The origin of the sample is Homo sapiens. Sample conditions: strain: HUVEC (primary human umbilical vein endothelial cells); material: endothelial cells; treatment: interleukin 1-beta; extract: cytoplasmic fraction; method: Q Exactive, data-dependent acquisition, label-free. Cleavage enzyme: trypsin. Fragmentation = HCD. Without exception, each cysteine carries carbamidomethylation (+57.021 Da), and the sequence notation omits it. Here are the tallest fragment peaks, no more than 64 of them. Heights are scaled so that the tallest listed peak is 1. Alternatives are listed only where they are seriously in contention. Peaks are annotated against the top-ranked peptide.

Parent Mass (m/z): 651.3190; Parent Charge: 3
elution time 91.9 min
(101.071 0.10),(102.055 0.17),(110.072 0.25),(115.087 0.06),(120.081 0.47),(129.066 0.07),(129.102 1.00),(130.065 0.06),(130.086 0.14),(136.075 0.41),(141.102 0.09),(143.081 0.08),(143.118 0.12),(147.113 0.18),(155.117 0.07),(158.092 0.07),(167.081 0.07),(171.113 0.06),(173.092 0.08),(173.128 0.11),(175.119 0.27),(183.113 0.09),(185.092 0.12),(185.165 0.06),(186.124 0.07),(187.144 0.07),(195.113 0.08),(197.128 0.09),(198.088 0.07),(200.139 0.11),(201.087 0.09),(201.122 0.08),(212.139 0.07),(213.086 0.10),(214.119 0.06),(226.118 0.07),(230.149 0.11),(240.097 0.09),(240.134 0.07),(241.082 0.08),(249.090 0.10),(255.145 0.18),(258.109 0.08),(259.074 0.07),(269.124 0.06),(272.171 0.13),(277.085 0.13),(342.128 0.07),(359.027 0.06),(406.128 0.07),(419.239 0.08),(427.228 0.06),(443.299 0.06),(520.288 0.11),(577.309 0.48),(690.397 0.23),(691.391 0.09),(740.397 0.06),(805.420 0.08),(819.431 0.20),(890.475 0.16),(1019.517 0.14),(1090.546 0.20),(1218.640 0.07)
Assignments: y1 = 175.12, y2 = 272.17, y3 = 419.24, y4 = 520.29, y5 = 577.31, y6 = 690.40, y7 = 819.43, y8 = 890.48, y9 = 1019.52, y10 = 1090.55, y11 = 1218.64, b2 = 277.09, b3 = 406.13, y1-NH3 = 158.09, y2-NH3 = 255.15, b2-CH4SO = 213.09, b2-H2O = 259.07, b3-CH4SO = 342.13, a2 = 249.09, imm Q = 101.07, imm E = 102.06, imm F = 120.08
Putative IDs:
#1 M[+15.9949]EEQVTKAEAELGTFPR - confident
Error: -0.3 ppm
From protein: Biogenesis of lysosome-related organelles complex 1 subunit 4 (BLOC1S4, Q9NUP1)
Position in protein: 152-168
Residues whose order the peaks leave open: M1-E2, Q4-T6